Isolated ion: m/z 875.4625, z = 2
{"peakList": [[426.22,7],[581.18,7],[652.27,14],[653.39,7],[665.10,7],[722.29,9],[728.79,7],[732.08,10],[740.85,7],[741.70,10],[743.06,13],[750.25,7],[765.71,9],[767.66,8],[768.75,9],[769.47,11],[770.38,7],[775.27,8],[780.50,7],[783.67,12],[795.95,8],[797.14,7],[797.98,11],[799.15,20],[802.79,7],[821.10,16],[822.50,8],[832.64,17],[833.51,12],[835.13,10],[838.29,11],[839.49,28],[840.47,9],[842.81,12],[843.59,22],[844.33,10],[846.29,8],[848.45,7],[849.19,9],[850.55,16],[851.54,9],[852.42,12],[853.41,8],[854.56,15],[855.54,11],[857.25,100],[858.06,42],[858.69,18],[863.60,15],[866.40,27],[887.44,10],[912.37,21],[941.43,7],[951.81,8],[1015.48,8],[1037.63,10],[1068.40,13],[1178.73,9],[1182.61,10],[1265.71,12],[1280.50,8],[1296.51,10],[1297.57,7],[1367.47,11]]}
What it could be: {"VGILANNGVLFAESAM(+15.99)K": 0.99}
PTMs: oxidation on M16
Chemical formula: C77H128N20O24S
Matched intensity: 24%
Cleavages seen: 9 of 16
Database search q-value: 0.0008
Source protein: Probable methylcrotonoyl-CoA carboxylase beta chain, mitochondrial (mccc-2, P34385)
Species: Caenorhabditis elegans
Peak assignments:
- precursor-H2O²⁺, 866.40
- y(8), 912.37
- y(7), 799.15
- y(6), 652.27
- y(10), 1068.40
- b(9), 838.29
- y(13), 1367.47
- y(11), 1182.61
- y(12), 1296.51
- b(8)-NH3, 722.29
- b(13)-H2O, 1280.50
- a(5), 426.22
- y(12) M+1, 1297.57
- y(14)²⁺, 740.85
- y(6) M+1, 653.39
- b(7)-NH3, 665.10
- y(5), 581.18

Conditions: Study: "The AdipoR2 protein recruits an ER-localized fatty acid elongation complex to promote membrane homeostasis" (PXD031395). The study covers Caenorhabditis elegans and Homo sapiens. The digesting enzyme was trypsin. MS2 fragmentation method: CID. Fragment masses are of low resolution, good to about 0.5 m/z.